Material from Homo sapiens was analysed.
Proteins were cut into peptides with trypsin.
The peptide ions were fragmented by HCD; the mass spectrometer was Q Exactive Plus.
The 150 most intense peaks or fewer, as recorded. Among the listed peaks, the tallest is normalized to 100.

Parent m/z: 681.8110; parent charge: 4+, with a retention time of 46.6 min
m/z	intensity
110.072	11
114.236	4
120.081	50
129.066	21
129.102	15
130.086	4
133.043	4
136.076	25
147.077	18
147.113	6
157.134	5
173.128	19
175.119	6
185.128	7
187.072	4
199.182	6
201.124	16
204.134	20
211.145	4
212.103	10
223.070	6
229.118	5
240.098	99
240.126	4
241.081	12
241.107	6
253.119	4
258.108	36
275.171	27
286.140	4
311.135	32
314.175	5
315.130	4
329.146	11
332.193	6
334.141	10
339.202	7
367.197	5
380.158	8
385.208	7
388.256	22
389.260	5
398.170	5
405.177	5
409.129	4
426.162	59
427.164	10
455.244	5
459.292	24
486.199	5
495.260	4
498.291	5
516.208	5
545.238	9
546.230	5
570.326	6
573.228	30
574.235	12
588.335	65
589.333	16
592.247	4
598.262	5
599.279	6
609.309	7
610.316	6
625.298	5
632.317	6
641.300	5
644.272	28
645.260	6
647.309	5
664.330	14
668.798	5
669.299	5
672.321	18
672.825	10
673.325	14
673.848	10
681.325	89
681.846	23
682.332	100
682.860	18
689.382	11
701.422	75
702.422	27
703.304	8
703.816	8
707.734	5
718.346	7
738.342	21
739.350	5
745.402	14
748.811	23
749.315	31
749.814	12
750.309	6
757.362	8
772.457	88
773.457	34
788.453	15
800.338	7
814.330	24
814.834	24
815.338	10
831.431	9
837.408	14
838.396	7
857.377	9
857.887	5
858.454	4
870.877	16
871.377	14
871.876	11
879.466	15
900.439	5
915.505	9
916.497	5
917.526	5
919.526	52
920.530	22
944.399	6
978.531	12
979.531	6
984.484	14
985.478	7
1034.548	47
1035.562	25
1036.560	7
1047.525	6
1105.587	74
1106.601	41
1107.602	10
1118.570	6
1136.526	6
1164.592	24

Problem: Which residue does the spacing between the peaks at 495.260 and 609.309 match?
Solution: Peak-to-peak difference 114.049; matches asparagine (N), residue mass 114.043.

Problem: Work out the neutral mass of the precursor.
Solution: Result 2723.215 Da; calc: (m/z − 1.00728) × 4.

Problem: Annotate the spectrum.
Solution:
147.113	y1 +K
275.171	y2 +Q
332.193	y3 +G
495.260	y4 +Y
609.309	y5 +N
738.342	y6 +E
837.408	y7 +V
984.484	y8 +F
455.244	b4
641.300	b6 +AD
668.798	b12 2+
748.811	b13 2+ +C[Carbamidomethyl]
814.330	b14 2+ +M
870.877	b15 2+ +L
944.399	b16 2+ +F
129.102	y1-H2O
130.086	y1-NH3
110.072	H immonium
120.081	F immonium
133.043	C(cam) immonium
136.076	Y immonium
669.299	b12 2+ iso1
739.350	y6 iso1
749.315	b13 2+ iso1
749.814	b13 2+ iso2
814.834	b14 2+ iso1
815.338	b14 2+ iso2
871.377	b15 2+ iso1
871.876	b15 2+ iso2

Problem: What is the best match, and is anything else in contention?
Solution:
- HGFIADNQMNHAC[Carbamidomethyl]MLFVENYGQK - 99%

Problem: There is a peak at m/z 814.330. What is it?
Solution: Identity of m/z 814.330: b14 2+ - the first 14 residues (HGFIADNQMNHACM), charge 2+.

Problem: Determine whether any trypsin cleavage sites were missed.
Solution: No missed sites.